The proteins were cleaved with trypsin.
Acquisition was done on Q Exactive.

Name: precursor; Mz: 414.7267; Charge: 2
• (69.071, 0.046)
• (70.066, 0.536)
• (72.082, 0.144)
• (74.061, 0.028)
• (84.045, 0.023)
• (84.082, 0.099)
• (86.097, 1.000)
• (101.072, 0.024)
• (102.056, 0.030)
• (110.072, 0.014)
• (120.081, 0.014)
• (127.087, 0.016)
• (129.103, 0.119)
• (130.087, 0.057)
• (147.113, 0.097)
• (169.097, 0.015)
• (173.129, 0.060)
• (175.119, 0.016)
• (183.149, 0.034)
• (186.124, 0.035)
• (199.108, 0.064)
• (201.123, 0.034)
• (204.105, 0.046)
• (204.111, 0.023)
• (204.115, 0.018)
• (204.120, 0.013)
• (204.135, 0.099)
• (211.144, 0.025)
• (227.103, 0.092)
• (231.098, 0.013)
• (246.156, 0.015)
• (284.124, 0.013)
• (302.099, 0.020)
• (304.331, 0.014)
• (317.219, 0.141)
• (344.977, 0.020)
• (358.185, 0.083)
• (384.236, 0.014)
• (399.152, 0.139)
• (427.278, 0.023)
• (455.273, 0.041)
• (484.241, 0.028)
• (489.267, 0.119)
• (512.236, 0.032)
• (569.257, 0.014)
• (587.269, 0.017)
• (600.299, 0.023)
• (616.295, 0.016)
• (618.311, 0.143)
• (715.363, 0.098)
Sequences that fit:
1. IPEGDLGK (0.99)
Molecular formula: C36H61N9O13
Theoretical neutral mass: 827.4389 Da
Error: -0.0 ppm
Cleavages seen: 6 of 7
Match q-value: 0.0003
Neutral mass: 827.439 Da
Peak labels:
mz,ion
70.066,imm(P)
84.045,imm(E-H2O)
84.082,imm(K-NH3)
86.097,imm(L/I)
102.056,imm(E)
129.103,y1-H2O
130.087,y1-NH3
147.113,y1
183.149,a2
186.124,y2-H2O
199.108,internal-PE-CO
204.135,y2
211.144,b2
227.103,internal-PE
284.124,internal-PEG
302.099,internal-EGD
317.219,y3
358.185,y7²⁺
399.152,internal-PEGD
484.241,a5
489.267,y5
512.236,b5
569.257,internal-PEGDLG
600.299,y6-H2O
618.311,y6
715.363,y7